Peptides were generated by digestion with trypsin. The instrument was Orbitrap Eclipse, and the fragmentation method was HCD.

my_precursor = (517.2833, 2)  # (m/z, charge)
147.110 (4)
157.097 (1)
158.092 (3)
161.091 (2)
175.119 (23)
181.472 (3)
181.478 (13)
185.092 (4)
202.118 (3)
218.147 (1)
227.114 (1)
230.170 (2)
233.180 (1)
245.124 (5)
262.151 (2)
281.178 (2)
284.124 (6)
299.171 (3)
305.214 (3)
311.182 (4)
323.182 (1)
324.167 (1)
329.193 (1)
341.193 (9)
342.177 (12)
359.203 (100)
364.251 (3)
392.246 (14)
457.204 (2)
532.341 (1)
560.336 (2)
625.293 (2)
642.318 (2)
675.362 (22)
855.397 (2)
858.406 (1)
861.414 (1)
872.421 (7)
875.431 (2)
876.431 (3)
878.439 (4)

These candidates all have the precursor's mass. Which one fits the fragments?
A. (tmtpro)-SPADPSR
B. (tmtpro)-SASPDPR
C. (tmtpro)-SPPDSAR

The answer is A, (tmtpro)-SPADPSR. Series b and y, matched ions: 7 for A, 3 for B and 3 for C.

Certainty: probable
Annotation: 359.203 y3+ | 175.119 y1+ | 675.362 b4+ | 392.246 b1+ | 342.177 y3-NH3+ | 341.193 y3-H2O+ | 284.124 internal-PAD | 245.124 y2-NH3+ | 185.092 internal-PS | 305.214 tag ion | 364.251 a1+ | 158.092 y1-NH3+ | 560.336 b3+ | 642.318 y6+ | 262.151 y2+ | 457.204 y4-NH3+ | 625.293 y6-NH3+ | 532.341 a3+ | 157.097 internal-PS-CO